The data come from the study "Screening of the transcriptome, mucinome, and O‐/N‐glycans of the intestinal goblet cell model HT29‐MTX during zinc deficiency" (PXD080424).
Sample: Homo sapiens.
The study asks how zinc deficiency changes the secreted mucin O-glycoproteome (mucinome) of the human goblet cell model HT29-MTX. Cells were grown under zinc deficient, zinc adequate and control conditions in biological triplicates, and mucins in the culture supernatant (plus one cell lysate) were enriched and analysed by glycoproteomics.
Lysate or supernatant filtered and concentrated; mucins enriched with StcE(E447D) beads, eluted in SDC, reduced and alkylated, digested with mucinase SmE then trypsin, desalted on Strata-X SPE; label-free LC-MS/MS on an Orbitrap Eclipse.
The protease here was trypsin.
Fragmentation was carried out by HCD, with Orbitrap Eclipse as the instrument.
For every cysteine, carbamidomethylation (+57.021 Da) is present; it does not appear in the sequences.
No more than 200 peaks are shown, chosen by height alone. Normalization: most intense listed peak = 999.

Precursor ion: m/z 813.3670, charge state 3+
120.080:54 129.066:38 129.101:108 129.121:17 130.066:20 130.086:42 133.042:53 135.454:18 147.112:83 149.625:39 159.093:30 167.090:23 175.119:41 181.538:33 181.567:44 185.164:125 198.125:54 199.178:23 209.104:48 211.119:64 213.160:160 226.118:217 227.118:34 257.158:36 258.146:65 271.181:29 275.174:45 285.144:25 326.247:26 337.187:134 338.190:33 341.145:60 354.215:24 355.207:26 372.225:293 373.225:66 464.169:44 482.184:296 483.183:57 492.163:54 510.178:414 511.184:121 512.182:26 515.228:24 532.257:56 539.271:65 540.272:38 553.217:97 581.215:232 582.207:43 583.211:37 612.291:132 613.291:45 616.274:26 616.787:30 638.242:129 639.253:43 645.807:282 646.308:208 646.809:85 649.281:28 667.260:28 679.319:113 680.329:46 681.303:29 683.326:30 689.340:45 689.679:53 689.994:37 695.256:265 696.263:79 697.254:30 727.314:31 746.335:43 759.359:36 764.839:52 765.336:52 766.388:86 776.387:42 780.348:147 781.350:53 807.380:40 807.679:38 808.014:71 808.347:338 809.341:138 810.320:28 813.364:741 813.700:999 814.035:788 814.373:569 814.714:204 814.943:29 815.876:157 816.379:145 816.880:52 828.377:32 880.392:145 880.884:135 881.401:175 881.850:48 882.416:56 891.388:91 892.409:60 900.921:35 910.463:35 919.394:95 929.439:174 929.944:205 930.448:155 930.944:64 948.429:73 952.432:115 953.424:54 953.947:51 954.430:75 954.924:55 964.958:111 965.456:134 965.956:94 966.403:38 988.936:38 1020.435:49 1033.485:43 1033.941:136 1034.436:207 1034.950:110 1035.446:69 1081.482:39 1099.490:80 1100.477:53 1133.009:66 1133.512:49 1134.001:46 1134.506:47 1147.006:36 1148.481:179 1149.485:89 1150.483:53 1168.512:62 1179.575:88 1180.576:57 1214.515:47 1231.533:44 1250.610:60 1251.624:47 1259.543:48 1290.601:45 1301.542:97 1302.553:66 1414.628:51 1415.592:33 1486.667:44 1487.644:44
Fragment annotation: 120.080: imm F; 129.066: AG internal; 129.101: y1-H2O; 130.086: y1-NH3; 133.042: imm C(cam); 147.112: y1; 159.093: imm W; 198.125: PQ-CO internal; 209.104: HA internal; 226.118: PQ internal; 258.146: y2-NH3; 275.174: y2; 341.145: PQD internal; 354.215: y3-H2O; 372.225: y3; 373.225: y3 iso1; 482.184: a4; 483.183: a4 iso1; 492.163: b4-H2O; 510.178: b4; 511.184: b4 iso1; 512.182: b4 iso2; 515.228: y4-NH3; 532.257: y4; 553.217: a5; 581.215: b5; 638.242: b6; 645.807: y10(2+); 646.308: y10(2+) iso1; 646.809: y10(2+) iso2; 667.260: a7; 679.319: y5; 680.329: y5 iso1; 683.326: PQDWR internal; 695.256: b7; 696.263: b7 iso1; 780.348: a8; 781.350: a8 iso1; 807.679: prec-NH3(3+); 808.014: prec-NH3(3+) iso1; 808.347: b8; 813.364: prec(3+); 813.700: prec(3+) iso1; 814.035: prec(3+) iso2; 814.373: prec(3+) iso3; 815.876: y13(2+); 816.379: y13(2+) iso1; 816.880: y13(2+) iso2; 880.392: b16(2+); 891.388: y7; 892.409: y15-NH3(2+); 900.921: y15(2+); 929.439: y16(2+); 929.944: y16(2+) iso1; 930.448: y16(2+) iso2; 930.944: y16(2+) iso3; 948.429: y8; 964.958: y17(2+); 965.456: y17(2+) iso1; 965.956: y17(2+) iso2; 1033.485: y18(2+); 1033.941: b18(2+); 1034.436: b18(2+) iso1; 1148.481: b11; 1149.485: b11 iso1; 1150.483: b11 iso2; 1290.601: y10
First choice: [Gln->pyro-Glu]-QCTHAGGLPQDWRGPDFCPQK
Estimated confidence: 0.99
Next best: none in contention
Modified residues: cyclisation to pyroglutamate on the N-terminus
Chemical formula: C105H152N32O32S2
Precursor error: +4.1 ppm
Share of listed intensity explained: 67%
Backbone bonds with an ion: 14 of 20
Protein match: Mucin-5AC (MUC5AC, P98088)
Location: 317-337